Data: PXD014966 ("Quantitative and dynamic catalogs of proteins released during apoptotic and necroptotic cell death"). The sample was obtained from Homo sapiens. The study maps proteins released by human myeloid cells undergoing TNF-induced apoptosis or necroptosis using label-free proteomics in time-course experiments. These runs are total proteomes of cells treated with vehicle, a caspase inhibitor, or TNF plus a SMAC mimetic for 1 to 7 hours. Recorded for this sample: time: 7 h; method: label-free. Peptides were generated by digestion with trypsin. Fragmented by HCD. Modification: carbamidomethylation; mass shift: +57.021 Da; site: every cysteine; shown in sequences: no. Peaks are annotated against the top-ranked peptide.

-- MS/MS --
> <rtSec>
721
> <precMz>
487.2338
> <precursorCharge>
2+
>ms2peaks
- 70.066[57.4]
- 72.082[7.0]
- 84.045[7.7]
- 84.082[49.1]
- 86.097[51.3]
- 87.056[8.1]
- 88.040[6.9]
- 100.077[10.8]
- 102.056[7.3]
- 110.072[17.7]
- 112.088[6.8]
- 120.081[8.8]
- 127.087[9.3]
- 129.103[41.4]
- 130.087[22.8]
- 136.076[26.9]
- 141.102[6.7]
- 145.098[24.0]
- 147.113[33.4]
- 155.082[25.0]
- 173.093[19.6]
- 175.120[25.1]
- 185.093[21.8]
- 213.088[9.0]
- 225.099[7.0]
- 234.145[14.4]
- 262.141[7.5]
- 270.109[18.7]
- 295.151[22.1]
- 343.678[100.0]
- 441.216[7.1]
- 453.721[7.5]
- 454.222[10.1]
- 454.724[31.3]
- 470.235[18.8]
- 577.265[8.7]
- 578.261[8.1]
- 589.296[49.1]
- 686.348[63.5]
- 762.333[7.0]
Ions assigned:
- imm. P, 70.066
- imm. E-H2O, 84.045
- imm. D, 88.040
- imm. E, 102.056
- imm. R-NH3, 112.088
- a2, 145.098
- b2-H2O, 155.082
- b2, 173.093
- y1, 175.120
- int DP-CO, 185.093
- int DP, 213.088
- b3-H2O, 270.109
- y5(2+), 295.151
- y6(2+), 343.678
- y5, 589.296
- y6, 686.348
Proposed sequence: ATDPPESTR
Match confidence: 99%
Modifications: none; Chemical formula: C39H64N12O17; Share of listed intensity explained: 52%; Order not fixed by the main ion series: A1-T2, P5-T8